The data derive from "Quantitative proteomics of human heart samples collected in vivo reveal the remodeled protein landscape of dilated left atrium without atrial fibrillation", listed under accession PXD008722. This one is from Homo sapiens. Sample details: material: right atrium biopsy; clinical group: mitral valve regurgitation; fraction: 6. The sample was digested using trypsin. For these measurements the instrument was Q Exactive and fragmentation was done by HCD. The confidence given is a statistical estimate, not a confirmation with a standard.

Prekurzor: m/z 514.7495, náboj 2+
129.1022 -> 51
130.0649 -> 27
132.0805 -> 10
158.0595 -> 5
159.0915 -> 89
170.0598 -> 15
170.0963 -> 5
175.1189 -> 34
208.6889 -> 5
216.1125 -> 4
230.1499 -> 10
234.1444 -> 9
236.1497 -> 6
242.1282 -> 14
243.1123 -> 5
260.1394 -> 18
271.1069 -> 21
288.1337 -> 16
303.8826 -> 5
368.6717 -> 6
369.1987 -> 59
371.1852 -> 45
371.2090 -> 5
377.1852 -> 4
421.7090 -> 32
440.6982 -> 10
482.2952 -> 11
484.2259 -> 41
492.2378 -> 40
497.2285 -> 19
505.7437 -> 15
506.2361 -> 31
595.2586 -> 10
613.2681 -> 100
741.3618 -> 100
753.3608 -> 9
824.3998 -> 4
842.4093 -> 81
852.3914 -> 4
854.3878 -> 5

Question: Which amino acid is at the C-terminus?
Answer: That is arginine (R).

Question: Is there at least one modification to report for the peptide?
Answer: None.

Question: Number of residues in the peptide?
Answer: 8 residues long.

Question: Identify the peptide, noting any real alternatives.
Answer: WTKEDGHR
Probability: 99%
Next best: none

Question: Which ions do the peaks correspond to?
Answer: 159.09 is immonium W | 175.12 is y1+ | 230.15 is int. TK | 260.14 is a2+ | 288.13 is b2+ | 369.20 is y3+ | 371.19 is y6++ | 421.71 is y7++ | 484.23 is y4+ | 505.74 is p-H2O++ | 506.24 is p-NH3++ | 595.26 is y5-H2O+ | 613.27 is y5+ | 741.36 is y6+ | 824.40 is y7-H2O+ | 842.41 is y7+

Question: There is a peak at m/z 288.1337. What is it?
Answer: m/z 288.1337: b2+, the first 2 residues (WT), charge 1+.